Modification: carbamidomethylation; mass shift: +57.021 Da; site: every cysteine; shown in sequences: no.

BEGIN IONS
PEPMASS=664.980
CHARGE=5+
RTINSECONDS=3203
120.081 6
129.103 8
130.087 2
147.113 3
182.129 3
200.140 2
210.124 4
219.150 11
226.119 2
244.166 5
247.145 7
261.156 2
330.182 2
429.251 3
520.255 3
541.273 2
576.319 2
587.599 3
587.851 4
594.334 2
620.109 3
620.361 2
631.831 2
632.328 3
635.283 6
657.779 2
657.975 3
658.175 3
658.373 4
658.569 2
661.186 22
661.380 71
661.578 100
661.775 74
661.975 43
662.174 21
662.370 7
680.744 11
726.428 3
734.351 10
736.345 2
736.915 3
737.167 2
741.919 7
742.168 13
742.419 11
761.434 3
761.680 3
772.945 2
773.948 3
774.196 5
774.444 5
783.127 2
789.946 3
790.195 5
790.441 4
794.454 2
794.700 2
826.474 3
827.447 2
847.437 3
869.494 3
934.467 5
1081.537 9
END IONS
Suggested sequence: QVKPYVEEGLHPQIIIRAFRTATQLAVNK isolated at M+1
Posterior probability: 0.60
Measured neutral mass: 3319.864 Da (M+1 peak)
Peak labels:
120.081	immonium F
129.103	y1-H2O
130.087	y1-NH3
147.113	y1
200.140	a2
210.124	b2-H2O
261.156	y2
631.831	b11-H2O++
632.328	b11-NH3++
661.380	prec-NH3^5
661.578	prec-NH3^5 13C
661.775	prec-NH3^5 13C2
661.975	prec-NH3^5 13C3
680.744	y18+++
726.428	y19+++
783.127	y21+++
826.474	y8-H2O

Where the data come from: Material from Homo sapiens was analysed. Digest: trypsin. MS2 fragmentation method: HCD.